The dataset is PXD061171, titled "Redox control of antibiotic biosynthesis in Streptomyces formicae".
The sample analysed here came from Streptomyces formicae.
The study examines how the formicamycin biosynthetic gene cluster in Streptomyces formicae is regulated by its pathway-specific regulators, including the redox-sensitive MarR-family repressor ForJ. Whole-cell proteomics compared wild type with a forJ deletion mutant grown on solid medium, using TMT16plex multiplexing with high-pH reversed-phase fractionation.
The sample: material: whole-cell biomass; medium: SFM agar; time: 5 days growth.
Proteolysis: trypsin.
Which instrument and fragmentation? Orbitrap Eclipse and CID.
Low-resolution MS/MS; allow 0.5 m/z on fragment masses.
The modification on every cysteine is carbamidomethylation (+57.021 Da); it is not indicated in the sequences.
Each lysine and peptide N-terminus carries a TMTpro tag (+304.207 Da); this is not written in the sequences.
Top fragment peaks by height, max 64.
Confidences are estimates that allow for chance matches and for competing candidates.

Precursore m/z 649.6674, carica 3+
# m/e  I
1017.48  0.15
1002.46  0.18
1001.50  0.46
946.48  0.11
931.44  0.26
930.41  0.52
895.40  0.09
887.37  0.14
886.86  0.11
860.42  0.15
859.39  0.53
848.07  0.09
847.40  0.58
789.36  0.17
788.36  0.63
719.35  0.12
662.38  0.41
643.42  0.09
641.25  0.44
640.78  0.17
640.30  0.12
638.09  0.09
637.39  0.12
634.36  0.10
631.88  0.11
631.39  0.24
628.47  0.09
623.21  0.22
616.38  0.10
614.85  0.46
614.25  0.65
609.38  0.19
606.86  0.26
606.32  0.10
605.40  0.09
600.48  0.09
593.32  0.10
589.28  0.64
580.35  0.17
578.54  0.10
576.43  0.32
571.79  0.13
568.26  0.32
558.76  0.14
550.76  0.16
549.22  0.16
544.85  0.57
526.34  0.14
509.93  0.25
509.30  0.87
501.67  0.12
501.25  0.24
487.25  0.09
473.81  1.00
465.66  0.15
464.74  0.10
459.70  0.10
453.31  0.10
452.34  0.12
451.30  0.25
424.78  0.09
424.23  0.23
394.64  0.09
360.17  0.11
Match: DEIGQVAAAFDDVHR
Conf.: very strong, 99%
Cleavages seen: 11 of 14
Peak identities:
465.66  y8(2+)
501.25  y9(2+)
509.30  b7(2+)
526.34  y4
544.85  b8(2+)
549.22  b2
550.76  y10(2+)
580.35  b9(2+)
614.85  y11(2+)
634.36  a3 or y12-H2O(2+)
641.25  y5
643.42  y12(2+)
662.38  b3
719.35  b4
788.36  y6
789.36  y6 iso1
847.40  b5
859.39  y7
860.42  y7 iso1
886.86  b14(2+)
930.41  y8
931.44  y8 iso1
946.48  b6
1001.50  y9
1002.46  y9 iso1
1017.48  b7